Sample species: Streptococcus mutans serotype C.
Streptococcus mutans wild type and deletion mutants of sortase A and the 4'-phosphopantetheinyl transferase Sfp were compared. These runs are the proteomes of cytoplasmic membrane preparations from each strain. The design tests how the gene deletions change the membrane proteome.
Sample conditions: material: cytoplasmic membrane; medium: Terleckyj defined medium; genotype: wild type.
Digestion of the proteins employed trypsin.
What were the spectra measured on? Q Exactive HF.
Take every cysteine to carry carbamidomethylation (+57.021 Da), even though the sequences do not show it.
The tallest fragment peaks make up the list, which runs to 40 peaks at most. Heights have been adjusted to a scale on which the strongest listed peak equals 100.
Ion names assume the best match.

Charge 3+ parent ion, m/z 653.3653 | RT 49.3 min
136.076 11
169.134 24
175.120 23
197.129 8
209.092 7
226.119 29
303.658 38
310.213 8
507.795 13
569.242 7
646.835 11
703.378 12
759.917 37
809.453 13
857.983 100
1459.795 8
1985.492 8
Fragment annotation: y1 +R 175.120 | y9^2 507.795 | y11^2 +YD 646.835 | y12^2 +L 703.378 | y13^2 +L 759.917 | y14^2 +V 809.453 | y15^2 +P 857.983 | b2-H2O 226.119 | int(PV-CO) 169.134 | int(PV) 197.129 | int(PVL) 310.213 | immonium Y 136.076
Top hit: DKPVLLYDNTRGQLVAR, 0.90
Modified residues: none
Calculated monoisotopic mass: 1957.0745 Da
Intensity explained: 81%
Protein: Rhodanese-like domain-containing protein (IGS65_005215, A0AAX1JZH3)
Position in protein: 82-98
Protein's organism: Streptococcus mutans